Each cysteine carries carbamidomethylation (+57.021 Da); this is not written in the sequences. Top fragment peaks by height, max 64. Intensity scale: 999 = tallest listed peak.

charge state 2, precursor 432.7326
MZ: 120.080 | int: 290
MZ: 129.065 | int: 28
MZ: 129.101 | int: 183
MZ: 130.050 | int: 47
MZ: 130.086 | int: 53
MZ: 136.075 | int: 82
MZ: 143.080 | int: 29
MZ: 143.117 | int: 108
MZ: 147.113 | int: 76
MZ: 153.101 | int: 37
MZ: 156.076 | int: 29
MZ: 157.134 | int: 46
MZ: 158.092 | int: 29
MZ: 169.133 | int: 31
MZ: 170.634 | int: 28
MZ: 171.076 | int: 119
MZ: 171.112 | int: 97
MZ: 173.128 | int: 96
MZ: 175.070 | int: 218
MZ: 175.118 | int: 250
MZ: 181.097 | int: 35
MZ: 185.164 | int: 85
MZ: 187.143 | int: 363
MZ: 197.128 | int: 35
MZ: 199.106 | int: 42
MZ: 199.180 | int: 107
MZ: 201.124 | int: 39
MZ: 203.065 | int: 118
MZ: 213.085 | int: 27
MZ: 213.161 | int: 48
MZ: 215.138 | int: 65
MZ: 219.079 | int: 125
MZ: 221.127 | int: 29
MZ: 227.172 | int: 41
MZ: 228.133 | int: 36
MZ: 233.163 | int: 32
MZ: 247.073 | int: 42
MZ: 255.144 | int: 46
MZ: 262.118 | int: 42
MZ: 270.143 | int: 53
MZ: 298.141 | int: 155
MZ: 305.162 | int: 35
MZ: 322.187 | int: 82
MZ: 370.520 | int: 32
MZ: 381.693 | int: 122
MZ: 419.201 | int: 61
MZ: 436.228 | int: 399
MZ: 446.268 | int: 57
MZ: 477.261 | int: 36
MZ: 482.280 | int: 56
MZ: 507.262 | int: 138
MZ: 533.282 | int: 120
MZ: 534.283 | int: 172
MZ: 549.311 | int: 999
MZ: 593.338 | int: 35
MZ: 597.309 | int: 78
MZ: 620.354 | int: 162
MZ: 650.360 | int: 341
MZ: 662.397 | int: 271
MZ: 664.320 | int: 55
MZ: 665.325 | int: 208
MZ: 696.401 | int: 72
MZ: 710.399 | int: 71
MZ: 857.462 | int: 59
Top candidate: DSIINFR (almost certain)
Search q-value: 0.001 | From protein: Ankyrin repeat and KH domain-containing protein mask-1 (mask-1, Q21920) | Species: Caenorhabditis elegans | Observed mass: 863.451 Da | Stretches of unproven order: D1-S2
Fragment matches:
ion	m/z
immonium F	120.080
y1-NH3	158.092
int. SI-CO	173.128
a2	175.070
y1	175.118
int. II-CO	199.180
int. SI	201.124
b2	203.065
int. II	227.172
int. IN	228.133
int. NF	262.118
b3-H2O	298.141
y2-NH3	305.162
y2	322.187
y3-NH3	419.201
y3	436.228
y4	549.311
y5	662.397

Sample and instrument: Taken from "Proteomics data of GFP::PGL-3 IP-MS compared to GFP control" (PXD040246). The sample under study is from Caenorhabditis elegans. Sample details: material: embryos; treatment: heat stress (26 °C); extract: GFP-Trap immunoprecipitation. Digestion enzyme: trypsin. MS instrument: Orbitrap Exploris 480 | fragmentation: HCD.